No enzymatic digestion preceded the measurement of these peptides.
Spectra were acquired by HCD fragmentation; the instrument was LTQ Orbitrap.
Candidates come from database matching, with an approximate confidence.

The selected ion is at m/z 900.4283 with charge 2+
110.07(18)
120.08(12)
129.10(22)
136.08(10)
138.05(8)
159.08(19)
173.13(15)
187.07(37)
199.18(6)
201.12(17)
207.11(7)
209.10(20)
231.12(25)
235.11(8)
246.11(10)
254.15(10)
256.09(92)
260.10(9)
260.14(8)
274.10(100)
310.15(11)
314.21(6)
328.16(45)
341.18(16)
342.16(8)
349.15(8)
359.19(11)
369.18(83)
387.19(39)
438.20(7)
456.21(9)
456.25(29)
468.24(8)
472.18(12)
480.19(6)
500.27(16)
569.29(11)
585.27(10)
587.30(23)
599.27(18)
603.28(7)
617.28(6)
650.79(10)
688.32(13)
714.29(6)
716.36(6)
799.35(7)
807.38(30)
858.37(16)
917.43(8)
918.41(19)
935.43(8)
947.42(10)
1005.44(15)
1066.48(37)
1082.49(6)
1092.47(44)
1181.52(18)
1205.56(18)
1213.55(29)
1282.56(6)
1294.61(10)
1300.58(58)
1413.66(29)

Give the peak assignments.
- 328.16: y(3) +HAT
- 456.25: y(4) +K
- 807.38: y(7) +GYM
- 935.43: y(8) +Q
- 1066.48: y(9) +M
- 1300.58: y(11) +SF
- 650.79: y(11)(2+)
- 1413.66: y(12) +L
- 187.07: b(2) +DA
- 274.10: b(3) +S
- 387.19: b(4) +L
- 500.27: b(5) +L
- 587.30: b(6) +S
- 1213.55: b(11)
- 310.15: y(3)-H2O
- 917.43: y(8)-H2O
- 918.41: y(8)-NH3
- 1282.56: y(11)-H2O
- 256.09: b(3)-H2O
- 369.18: b(4)-H2O
- 569.29: b(6)-H2O
- 716.36: b(7)-H2O
- 159.08: a(2)
- 246.11: a(3)
- 359.19: a(4)
- 173.13: int SL-CO
- 201.12: int SL
- 207.11: int SF-CO
- 209.10: int HA
- 235.11: int SF
- 260.10: int MQ
- 260.14: int MK
- 314.21: int SLL
- 349.15: int QGY
- 468.24: int MKHA
- 480.19: int MQGY
- 110.07: imm H
- 120.08: imm F
- 136.08: imm Y

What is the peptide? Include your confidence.
DASLLSFMQGYMKHAT, near certain, 99%